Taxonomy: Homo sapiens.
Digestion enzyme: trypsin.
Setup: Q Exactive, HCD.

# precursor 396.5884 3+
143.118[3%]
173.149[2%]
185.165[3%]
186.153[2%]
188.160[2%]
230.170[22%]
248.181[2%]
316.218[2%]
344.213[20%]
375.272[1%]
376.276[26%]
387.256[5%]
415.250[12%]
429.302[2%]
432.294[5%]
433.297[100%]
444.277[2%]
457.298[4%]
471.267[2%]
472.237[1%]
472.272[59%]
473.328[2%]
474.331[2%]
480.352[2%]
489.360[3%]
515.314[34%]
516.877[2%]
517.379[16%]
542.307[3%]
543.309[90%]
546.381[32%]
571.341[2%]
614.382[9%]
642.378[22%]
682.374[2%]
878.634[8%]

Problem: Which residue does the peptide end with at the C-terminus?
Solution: Lysine, i.e. K.

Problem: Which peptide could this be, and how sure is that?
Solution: (+229.16)-NAGAVIGK(+229.16), probability 99%

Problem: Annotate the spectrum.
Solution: y1 (376.28) | y2 (433.30) | y3 (546.38) | y6++ (387.26) | b1 (344.21) | b2 (415.25) | b3 (472.27) | b4 (543.31) | b5 (642.38) | a1 (316.22) | a3 (444.28) | a4 (515.31) | a5 (614.38) | whole tag (230.17)

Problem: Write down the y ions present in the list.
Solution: y1, y2, y3 and y6.